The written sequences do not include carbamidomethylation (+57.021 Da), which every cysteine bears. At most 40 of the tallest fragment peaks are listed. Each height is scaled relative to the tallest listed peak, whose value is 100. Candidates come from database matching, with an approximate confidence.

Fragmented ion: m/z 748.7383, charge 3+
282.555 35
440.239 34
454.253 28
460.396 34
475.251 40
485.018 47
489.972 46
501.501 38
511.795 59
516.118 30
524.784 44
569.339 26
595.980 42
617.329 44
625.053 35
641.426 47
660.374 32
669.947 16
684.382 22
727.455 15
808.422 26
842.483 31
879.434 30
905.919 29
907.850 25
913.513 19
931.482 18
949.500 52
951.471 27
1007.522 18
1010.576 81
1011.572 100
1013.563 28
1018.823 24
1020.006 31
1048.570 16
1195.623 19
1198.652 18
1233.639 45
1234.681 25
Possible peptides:
1. AAGHPIISMAVGQPADSAPVVVR at M+1 - good, 90%
Modified residues: none
Explained intensity: 42%
Cleavages seen: 7 of 22
Measured neutral mass: 2243.193 Da (M+1 peak)
Order not fixed by the main ion series: A1-I7, S8-A10, G12-Q13, S17-R23
Annotation:
727.455 → y7
842.483 → y8
913.513 → y9
1010.576 → y10
1195.623 → y12
660.374 → b7
949.500 → b10
475.251 → b10^2
1048.570 → b11
524.784 → b11^2
1233.639 → b13
617.329 → b13^2
1013.563 → y20-H2O^2
931.482 → b10-H2O
1011.572 → y10+i

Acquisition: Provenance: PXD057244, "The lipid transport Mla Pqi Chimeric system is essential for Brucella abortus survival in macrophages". The sample derives from Brucella abortus. Recorded for this sample: material: cell lysate; extract: Strep-tag affinity pull-down of MpcA (MagStrep XT beads). The proteins underwent trypsin digestion. Note that the instrument was timsTOF Pro.